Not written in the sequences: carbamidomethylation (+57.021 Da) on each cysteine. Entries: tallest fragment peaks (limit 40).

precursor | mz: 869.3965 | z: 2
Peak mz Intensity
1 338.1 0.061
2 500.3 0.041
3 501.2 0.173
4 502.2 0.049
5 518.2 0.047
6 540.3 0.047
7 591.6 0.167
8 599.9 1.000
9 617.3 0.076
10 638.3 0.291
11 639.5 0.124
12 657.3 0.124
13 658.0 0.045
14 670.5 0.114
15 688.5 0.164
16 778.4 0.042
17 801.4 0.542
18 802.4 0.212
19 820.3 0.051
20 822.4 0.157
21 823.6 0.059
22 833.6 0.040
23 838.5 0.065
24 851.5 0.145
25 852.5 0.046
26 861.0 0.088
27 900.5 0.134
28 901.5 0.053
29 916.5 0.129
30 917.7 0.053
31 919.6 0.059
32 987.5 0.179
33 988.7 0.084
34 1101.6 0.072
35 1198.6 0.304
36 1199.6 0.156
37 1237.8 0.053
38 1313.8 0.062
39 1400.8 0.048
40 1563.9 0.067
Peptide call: [Gln->pyro-Glu]-QALEDPNSVYHYYR
Confidence in the match: 99%
Could also be: -
Calculated monoisotopic mass: 1736.7794 Da
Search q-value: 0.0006
Protein match: Oligo-1,6-glucosidase (HNR31_001185, A0A7V9Z5H0)
Observed mass: 1736.778 Da
Stretches of unproven order: Q1-A2, L3-E4
Matched peaks: 599.9 y9++, 801.4 y5, 1198.6 y9, 638.3 y4, 802.4 y5 M+1, 987.5 y7, 501.2 y3, 1199.6 y9 M+1, 900.5 y6, 657.3 y10++, 639.5 y4 M+1, 988.7 y7 M+1, 1101.6 y8, 1563.9 b13, 838.5 b8, 338.1 y2, 919.6 b9-H2O, 901.5 y6 M+1, 820.3 b8-H2O, 502.2 y3 M+1, 540.3 b5, 778.4 y12++

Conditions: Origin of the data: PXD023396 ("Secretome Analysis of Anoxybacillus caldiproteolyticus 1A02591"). Sample source (organism): Thermaerobacillus caldiproteolyticus. The sample: strain: 1A02591; material: culture supernatant (secretome); medium: casein medium (0.3% casein, 0.2% yeast extract, artificial seawater, pH 7.5); time: 12 h growth at 55°C; extract: TCA/acetone precipitated proteins, trypsin digest; genome: JAEILW000000000. The protein sample was treated with trypsin for digestion. The instrument in this experiment was LTQ Orbitrap Elite; ions were fragmented by CID. Fragment tolerance: 0.5 m/z.